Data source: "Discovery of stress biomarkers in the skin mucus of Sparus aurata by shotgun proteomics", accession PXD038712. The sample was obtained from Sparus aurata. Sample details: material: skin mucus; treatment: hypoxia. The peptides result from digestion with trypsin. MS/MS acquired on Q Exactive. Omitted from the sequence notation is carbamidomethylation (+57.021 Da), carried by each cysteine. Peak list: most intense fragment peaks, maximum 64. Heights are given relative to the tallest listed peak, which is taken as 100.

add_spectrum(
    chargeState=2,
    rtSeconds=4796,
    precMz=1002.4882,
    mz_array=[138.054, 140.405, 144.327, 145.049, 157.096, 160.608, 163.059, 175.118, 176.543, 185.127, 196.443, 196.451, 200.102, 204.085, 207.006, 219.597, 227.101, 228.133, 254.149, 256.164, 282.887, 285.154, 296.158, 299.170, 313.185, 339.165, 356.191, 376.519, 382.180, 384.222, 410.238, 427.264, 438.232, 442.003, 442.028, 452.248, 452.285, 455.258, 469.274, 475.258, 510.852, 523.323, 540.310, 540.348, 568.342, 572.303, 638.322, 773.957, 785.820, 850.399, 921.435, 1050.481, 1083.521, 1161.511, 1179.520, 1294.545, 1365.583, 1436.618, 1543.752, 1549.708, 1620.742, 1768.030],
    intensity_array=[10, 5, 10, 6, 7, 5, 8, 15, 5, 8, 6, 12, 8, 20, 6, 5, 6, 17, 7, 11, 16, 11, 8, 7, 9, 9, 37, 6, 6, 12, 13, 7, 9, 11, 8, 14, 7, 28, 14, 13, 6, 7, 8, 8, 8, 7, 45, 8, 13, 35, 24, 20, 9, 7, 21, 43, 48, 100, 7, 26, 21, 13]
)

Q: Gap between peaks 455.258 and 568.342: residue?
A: The separation is 113.084, consistent with leucine or isoleucine (L/I) at residue mass 113.084.

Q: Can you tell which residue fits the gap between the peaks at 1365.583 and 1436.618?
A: Delta = 71.035; match: alanine (A) (residue mass 71.037).

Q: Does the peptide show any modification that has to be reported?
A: No, there is none to report.

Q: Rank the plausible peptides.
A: VGVQAIAADEEAPDYGSGVR
ID confidence: secure

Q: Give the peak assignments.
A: 175.118 -> y1, 475.258 -> y5, 638.322 -> y6, 850.399 -> y8, 921.435 -> y9, 1050.481 -> y10, 1179.520 -> y11, 1294.545 -> y12, 1365.583 -> y13, 1436.618 -> y14, 1549.708 -> y15, 1620.742 -> y16, 157.096 -> b2, 256.164 -> b3, 384.222 -> b4, 455.258 -> b5, 568.342 -> b6, 1083.521 -> b11, 1161.511 -> y11-H2O, 438.232 -> b5-NH3, 427.264 -> a5, 540.348 -> a6, 185.127 -> internal AI, 200.102 -> internal QA, 228.133 -> internal VQ, 285.154 -> internal GVQ, 299.170 -> internal VQA, 313.185 -> internal QAI, 356.191 -> internal GVQA

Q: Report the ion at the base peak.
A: It is y14 at m/z 1436.618: the last 14 residues (AADEEAPDYGSGVR), charge 1+.

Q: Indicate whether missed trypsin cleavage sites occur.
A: Zero missed sites.

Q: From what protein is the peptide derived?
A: plus-end-directed kinesin ATPase (KIF1B, A0A671V1I5), residues 1011 to 1030.